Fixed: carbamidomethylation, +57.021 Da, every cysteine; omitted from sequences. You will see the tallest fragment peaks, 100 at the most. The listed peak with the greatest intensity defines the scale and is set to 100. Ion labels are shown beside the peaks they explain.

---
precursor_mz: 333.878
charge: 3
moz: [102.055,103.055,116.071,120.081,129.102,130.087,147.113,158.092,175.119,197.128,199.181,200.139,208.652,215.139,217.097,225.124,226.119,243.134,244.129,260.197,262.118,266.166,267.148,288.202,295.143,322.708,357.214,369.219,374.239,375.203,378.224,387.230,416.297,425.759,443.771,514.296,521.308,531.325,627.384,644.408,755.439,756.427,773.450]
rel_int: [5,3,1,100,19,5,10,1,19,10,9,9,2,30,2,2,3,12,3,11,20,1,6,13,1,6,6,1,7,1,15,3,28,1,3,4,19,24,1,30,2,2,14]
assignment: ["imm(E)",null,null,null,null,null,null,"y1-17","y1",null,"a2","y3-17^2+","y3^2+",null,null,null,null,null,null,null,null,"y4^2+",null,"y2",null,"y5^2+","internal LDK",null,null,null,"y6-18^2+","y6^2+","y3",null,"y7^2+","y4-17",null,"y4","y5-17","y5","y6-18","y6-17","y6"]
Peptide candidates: {"LLELDKIR": "secure"}
Intensity explained: 42% | Backbone bonds with an ion: 7 of 7 | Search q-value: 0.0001 | From protein: NADH-ubiquinone oxidoreductase 29.9 kDa subunit, mitochondrial (nuo-32, P24919) | Neutral mass: 998.612 Da | Order not shown by the fragments: none

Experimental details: The sample analysed here came from Neurospora crassa. Conditions of this sample: strain: FGSC 2489; genotype: wild type; medium: Vogel's salts, pre-grown on 2% sucrose; treatment: glucomannodextrins; dose: 2 mM; time: 2 minute. The protease here was trypsin. Spectrometer: Q Exactive.